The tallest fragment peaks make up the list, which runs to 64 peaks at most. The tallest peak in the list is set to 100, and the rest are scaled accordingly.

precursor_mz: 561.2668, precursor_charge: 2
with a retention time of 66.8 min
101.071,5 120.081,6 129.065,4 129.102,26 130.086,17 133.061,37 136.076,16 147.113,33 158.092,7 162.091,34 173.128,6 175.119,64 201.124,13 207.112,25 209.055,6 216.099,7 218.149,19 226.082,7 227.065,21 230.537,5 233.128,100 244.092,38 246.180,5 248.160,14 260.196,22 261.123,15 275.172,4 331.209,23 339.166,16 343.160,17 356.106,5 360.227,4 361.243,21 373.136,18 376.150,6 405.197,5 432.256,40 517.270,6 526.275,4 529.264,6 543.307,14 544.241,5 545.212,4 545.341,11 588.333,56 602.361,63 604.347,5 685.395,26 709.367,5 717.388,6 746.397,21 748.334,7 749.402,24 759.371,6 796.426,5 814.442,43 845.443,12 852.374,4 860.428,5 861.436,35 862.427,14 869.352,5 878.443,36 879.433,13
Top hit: DQEM(ox)GLTGVR (confidence 99%)
Monoisotopic mass: 1120.5183 Da; Bond coverage: 7 of 9; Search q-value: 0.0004; Protein match: Elongation factor G 2 (fusA2, Q9KPM5); Protein's organism: Vibrio cholerae; Order not fixed by the main ion series: D1-Q2, G8-V9
Peak identities: 175.119 (y1), 331.209 (y3), 432.256 (y4), 545.341 (y5), 602.361 (y6), 749.402 (y7), 878.443 (y8), 244.092 (b2), 373.136 (b3), 158.092 (y1-NH3), 685.395 (y7-CH4SO), 814.442 (y8-CH4SO), 860.428 (y8-H2O), 226.082 (b2-H2O), 227.065 (b2-NH3), 356.106 (b3-NH3), 216.099 (a2), 529.264 (p-CH4SO++), 101.071 (immonium Q)

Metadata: Organism(s): Vibrio cholerae O1 biovar El Tor str. N16961. Protease for the digest: trypsin. The fragmentation method was HCD, and the measurements were made on Q Exactive Plus.